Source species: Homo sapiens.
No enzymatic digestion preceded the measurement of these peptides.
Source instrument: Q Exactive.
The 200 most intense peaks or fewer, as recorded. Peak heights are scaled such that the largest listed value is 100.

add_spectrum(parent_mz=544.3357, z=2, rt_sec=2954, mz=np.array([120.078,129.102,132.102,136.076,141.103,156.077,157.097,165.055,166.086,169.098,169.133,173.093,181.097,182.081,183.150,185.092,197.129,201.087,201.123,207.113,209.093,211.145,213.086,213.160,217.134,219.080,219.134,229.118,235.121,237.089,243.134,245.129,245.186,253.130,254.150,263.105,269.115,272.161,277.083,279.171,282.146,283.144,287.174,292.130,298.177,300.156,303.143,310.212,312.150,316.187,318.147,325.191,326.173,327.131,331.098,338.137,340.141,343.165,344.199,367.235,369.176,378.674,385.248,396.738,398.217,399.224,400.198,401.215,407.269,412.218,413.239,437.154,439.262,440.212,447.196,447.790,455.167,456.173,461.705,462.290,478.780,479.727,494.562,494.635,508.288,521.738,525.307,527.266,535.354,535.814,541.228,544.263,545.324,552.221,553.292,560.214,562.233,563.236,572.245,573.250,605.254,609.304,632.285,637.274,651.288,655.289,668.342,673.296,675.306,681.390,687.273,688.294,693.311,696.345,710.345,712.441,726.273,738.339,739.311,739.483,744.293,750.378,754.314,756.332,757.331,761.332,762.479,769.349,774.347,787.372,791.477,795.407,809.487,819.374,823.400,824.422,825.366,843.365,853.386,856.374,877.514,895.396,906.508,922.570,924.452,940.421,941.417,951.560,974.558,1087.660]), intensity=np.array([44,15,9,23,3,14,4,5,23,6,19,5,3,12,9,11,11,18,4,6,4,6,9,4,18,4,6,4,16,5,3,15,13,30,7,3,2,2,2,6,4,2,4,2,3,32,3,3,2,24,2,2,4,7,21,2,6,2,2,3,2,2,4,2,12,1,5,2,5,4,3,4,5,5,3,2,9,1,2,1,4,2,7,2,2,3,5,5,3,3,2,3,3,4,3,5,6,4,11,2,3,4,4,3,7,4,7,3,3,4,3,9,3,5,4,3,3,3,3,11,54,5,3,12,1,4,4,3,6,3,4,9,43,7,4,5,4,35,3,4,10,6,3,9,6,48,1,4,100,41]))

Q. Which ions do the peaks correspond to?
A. 166.09 [y1 +F], 279.17 [y2 +L], 407.27 [y3 +K], 535.35 [y4 +K], 762.48 [y6 +NL], 877.51 [y7 +D], 439.26 [y7 2+], 974.56 [y8 +P], 211.15 [b2 +LP], 326.17 [b3 +D], 440.21 [b4 +N], 553.29 [b5 +L], 681.39 [b6 +K], 809.49 [b7 +K], 922.57 [b8 +L], 478.78 [y8-H2O 2+], 791.48 [b7-H2O], 396.74 [b7-NH3 2+], 183.15 [a2], 298.18 [a3], 412.22 [a4], 535.81 [precursor-NH3 2+], 327.13 [PDN internal]

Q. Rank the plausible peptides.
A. LPDNLKKLF
Confidence in the match: 90%
Alternative assignments: none in contention
Probable second peptide in the scan: M[Oxidation]PNNSLTPSL/2 at m/z 545.27, with 132.10 [y1], 219.13 [y2], 316.19 [y3], 560.21 [b5], 673.30 [b6], 774.35 [b7]